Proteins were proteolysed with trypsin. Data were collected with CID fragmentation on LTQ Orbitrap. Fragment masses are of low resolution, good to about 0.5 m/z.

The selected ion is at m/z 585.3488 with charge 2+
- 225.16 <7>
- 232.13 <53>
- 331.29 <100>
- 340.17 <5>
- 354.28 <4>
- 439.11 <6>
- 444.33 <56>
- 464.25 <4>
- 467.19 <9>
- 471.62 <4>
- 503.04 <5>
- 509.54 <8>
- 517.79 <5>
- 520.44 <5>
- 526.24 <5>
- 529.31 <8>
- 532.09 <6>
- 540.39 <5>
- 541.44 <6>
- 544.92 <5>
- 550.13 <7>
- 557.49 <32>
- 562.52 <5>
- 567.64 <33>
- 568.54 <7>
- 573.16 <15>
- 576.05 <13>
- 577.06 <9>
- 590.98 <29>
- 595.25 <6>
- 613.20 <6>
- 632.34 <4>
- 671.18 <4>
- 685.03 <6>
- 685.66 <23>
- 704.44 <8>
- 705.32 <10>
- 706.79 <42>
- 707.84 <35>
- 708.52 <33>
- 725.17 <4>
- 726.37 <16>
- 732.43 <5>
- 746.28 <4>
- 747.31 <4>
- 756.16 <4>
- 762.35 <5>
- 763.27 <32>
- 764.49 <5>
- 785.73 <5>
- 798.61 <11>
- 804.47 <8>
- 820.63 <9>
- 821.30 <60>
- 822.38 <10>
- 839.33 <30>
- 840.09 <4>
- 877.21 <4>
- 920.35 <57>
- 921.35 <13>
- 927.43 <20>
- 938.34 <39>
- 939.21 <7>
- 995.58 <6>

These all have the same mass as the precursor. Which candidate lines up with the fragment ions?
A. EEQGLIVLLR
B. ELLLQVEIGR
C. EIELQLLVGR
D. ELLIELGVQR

Candidate C, EIELQLLVGR.

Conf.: firm
Peak annotations:
- 225.16: b2-H2O
- 232.13: y2
- 331.29: y3
- 354.28: b3-H2O
- 444.33: y4
- 464.25: y8^2
- 467.19: b4-H2O
- 540.39: y5-NH3
- 557.49: y5
- 595.25: b5-H2O
- 613.20: b5
- 685.66: y6
- 726.37: b6
- 798.61: y7
- 839.33: b7
- 927.43: y8
- 938.34: b8
- 939.21: b8 M+1
- 995.58: b9